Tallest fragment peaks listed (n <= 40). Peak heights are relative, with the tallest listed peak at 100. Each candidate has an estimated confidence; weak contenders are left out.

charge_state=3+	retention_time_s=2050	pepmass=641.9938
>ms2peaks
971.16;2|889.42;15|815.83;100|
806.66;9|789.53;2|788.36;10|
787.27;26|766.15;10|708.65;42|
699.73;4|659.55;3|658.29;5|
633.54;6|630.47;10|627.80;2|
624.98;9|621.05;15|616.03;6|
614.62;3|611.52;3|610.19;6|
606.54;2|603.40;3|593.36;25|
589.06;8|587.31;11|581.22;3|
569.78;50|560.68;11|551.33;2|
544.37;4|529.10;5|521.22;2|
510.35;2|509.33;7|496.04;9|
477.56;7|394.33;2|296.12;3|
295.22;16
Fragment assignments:
295.22 → y2
509.33 → y4
510.35 → y4 13C
529.10 → b3
560.68 → y8-17^2 or y8-18^2
569.78 → y8^2
624.98 → y9-18^2
658.29 → b4
708.65 → b9^2
766.15 → b10^2
787.27 → b5
788.36 → b5 13C
806.66 → b11-18^2
815.83 → b11^2
889.42 → b12^2
Plausible peptides:
  (+229.16)-EAVEEPSSK(+229.16)DVM(+15.99)E	0.99
PTMs: a TMT 6/10/11-plex tag on the N-terminus, a TMT 6/10/11-plex tag on K9 and oxidation on M12; Precursor mass error: +2.4 ppm; Share of listed intensity explained: 69%; Bonds covered: 7 of 12; Species: Homo sapiens; Termini: one end was not made by the enzyme; Order not shown by the fragments: E1-V3, P6-K9

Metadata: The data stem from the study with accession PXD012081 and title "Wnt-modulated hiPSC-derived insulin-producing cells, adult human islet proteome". Source organism: Homo sapiens. The study tests whether modulating Wnt signalling (WNT3A, WNT4, WNT5A, WNT5B, WNT5A plus WNT5B, or the tankyrase inhibitor G007-LK) helps hiPSC-derived stage 7 insulin-producing cells mature toward adult human islets. Cells from three hiPSC lines at stages S6, S7 day 7, S7 day 14 and Wnt-modulated S7 cells, together with pooled adult human islets, were compared by TMT 11-plex global proteomics. Each LC-MS run is one basic-pH fraction of a multiplexed pool, so each run holds all conditions. Experimental condition: run type: fraction series; material: hiPSC-derived pancreatic endocrine cells and adult pancreatic islets (mixed in TMT pool); extract: basic pH reversed-phase peptide fraction. The protease here was trypsin. Instrument = Orbitrap Fusion; fragmentation = CID. MS2 resolution: low (0.5 m/z tolerance).